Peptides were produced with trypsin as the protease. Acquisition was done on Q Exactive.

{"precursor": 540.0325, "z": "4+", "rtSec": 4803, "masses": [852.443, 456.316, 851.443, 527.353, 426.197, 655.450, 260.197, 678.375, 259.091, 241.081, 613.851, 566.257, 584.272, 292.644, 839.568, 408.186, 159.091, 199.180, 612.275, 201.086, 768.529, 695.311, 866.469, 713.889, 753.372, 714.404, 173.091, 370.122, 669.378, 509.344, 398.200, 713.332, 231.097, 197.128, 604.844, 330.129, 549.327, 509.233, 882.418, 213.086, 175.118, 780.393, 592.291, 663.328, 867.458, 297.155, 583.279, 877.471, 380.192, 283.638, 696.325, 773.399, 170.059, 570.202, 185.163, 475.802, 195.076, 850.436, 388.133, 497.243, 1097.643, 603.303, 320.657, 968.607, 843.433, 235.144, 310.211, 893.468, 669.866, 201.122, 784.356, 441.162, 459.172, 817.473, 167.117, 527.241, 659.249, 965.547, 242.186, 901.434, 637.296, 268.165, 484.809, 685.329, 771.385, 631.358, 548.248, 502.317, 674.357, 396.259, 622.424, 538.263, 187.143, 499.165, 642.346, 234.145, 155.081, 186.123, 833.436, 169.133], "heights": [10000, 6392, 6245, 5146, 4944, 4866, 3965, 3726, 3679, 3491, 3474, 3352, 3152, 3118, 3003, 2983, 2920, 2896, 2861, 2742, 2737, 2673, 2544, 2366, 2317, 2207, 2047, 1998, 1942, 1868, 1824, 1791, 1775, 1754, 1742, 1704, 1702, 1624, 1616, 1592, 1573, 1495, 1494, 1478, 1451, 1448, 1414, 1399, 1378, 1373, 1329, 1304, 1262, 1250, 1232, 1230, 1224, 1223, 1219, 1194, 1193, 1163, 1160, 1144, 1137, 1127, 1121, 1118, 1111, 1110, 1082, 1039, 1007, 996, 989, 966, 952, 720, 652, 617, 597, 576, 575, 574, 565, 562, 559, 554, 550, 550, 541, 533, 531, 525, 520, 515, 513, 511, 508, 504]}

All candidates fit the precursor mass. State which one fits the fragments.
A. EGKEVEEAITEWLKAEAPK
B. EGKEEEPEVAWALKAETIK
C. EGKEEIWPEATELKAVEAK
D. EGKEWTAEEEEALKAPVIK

Selected: D, EGKEWTAEEEEALKAPVIK. Matched b and y ion counts: 0 for A, 1 for B, 0 for C and 13 for D.

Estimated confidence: 0.99
Assigned peaks:
| m/z | ion |
|---|---|
| 260.197 | y2 |
| 456.316 | y4 |
| 527.353 | y5 |
| 655.450 | y6 |
| 768.529 | y7 |
| 839.568 | y8 |
| 968.607 | y9 |
| 484.809 | y9++ |
| 1097.643 | y10 |
| 549.327 | y10++ |
| 613.851 | y11++ |
| 678.375 | y12++ |
| 713.889 | y13++ |
| 242.186 | y2-H2O |
| 475.802 | y9-H2O++ |
| 604.844 | y11-H2O++ |
| 669.866 | y12-NH3++ |
| 297.155 | b3-H2O |
| 426.197 | b4-H2O |
| 612.275 | b5-H2O |
| 713.332 | b6-H2O |
| 784.356 | b7-H2O |
| 268.165 | internal-APV |
| 310.211 | internal-PVI |
| 330.129 | internal-AEE |
| 370.122 | internal-EEE-H2O |
| 388.133 | internal-EEE |
| 396.259 | internal-KAPV |
| 459.172 | internal-AEEE |
| 159.091 | immonium W |